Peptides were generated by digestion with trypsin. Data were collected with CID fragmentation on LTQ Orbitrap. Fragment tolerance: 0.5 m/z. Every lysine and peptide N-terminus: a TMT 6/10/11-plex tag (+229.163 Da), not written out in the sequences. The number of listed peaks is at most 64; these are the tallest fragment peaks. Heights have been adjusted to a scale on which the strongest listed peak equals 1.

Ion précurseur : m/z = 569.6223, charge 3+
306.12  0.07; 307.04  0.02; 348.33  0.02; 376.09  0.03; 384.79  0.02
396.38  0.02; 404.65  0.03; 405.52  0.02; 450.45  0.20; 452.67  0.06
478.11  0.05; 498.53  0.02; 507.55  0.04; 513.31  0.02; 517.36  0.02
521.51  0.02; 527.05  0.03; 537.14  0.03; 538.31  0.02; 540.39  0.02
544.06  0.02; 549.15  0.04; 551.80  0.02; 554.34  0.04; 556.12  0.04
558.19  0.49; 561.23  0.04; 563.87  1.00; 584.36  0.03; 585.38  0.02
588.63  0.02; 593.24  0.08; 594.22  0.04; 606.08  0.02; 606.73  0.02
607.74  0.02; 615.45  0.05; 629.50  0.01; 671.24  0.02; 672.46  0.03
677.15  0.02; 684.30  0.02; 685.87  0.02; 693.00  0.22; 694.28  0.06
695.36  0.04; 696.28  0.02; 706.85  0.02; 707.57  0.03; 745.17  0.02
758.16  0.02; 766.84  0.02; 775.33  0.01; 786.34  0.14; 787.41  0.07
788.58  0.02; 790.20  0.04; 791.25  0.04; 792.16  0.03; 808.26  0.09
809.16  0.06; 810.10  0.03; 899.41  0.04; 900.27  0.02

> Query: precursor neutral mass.
1705.845 Da, i.e. (m/z − 1.00728) × 3.

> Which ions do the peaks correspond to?
y2 +MR at 306.12, y4 +GD at 478.11, y5 +D at 593.24, y6 +T at 694.28, y7 +N at 808.26, y7^2 at 404.65, b3 +GLL at 513.31, b4 +A at 584.36, b5 +S at 671.24, b6 +D at 786.34, b7 +L at 899.41, b7^2 at 450.45, b9^2 +NT at 558.19, precursor-H2O^3 at 563.87, y5 iso1 at 594.22, y6 iso1 at 695.36, b6 iso1 at 787.41, y7 iso1 at 809.16, b7 iso1 at 900.27

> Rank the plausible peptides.
GLLASDLNTDGDMR
Match confidence: confident, 99%

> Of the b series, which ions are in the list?
b3, b4, b5, b6, b7 and b9.

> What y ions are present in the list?
y2, y4, y5, y6 and y7.

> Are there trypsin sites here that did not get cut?
Missed sites: 0.

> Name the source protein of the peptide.
Transcriptional repressor p66-alpha (GATAD2A, Q86YP4), residues 34 to 47.